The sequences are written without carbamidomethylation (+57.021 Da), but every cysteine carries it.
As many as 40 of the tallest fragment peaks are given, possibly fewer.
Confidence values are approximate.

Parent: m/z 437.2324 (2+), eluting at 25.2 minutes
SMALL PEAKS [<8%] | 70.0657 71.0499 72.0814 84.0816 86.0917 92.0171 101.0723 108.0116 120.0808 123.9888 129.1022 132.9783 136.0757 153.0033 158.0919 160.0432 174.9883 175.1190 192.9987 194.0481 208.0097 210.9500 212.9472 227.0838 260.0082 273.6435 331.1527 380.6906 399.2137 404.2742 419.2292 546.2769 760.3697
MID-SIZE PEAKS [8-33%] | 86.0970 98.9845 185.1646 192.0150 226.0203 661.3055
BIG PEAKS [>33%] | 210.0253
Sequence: IVDFHSR
Chance of being right: 95%
Elemental formula: C39H60N12O11
Calculated mass: 872.4505 Da
Bonds covered: 5 of 6
Source protein: Dipeptidyl aminopeptidase B (DAP2, P18962)
Position in protein: 511-517
Taxon: Saccharomyces cerevisiae
Precursor neutral mass: 872.450 Da
Order taken from the database: H5-S6
Peak identities: 72.0814 -> immonium V | 86.0970 -> immonium L/I | 120.0808 -> immonium F | 158.0919 -> y1-NH3 | 175.1190 -> y1 | 185.1646 -> a2 | 273.6435 -> y4^2 | 331.1527 -> y5^2 | 380.6906 -> y6^2 | 399.2137 -> y3 | 546.2769 -> y4 | 661.3055 -> y5 | 760.3697 -> y6

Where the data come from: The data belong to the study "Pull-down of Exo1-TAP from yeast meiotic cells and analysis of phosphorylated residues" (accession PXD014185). Taxon: Saccharomyces cerevisiae. Recorded for this sample: strain: VBD2070; material: meiotic cells; genotype: ndt80 deletion, Exo1-TAP, inducible CDC5; treatment: CDC5 induction; time: 8 h 15 min in meiosis (1 h 15 min after CDC5 induction); medium: sporulation medium; extract: Exo1-TAP pull-down, excised gel band. Proteolysis was carried out with trypsin. For these measurements the instrument was Q Exactive HF-X and fragmentation was done by HCD.